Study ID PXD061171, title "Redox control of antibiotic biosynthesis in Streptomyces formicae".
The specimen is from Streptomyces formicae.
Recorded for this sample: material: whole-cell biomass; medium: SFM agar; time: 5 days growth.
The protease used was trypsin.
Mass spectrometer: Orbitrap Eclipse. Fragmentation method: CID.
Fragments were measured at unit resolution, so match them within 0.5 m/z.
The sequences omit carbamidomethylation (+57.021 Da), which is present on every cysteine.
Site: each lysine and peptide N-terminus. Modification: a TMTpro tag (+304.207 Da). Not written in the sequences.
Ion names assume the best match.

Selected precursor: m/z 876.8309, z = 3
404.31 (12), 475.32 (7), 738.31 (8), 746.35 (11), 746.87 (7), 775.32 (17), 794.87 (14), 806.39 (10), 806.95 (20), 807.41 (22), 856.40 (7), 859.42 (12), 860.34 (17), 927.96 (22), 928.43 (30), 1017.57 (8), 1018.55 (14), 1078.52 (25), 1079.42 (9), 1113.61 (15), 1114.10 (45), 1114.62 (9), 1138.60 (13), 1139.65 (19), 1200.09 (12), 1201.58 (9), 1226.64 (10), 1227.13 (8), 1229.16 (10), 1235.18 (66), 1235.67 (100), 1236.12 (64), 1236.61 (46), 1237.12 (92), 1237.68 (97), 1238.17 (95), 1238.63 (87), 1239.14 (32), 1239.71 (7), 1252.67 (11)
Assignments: b1+ at 404.31, b2+ at 475.32, b11++ at 746.35, b5+ at 775.32, b12++ at 794.87, y11++ at 806.95, y13++ at 927.96, b7+ at 1017.57, y7+ at 1138.60
Best candidate: VAGQDLEGFLRPWLYGAK (prob. 90%)
Formula: C111[13C]14H192N26[15N]4O31; Explained intensity: 11%; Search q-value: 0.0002; Source protein: Aminopeptidase N (KY5_1178, A0A291Q3X4); Position in protein: 459-476; Residues whose order the peaks leave open: G3-D5, L6-E7, G8-R11, W13-K18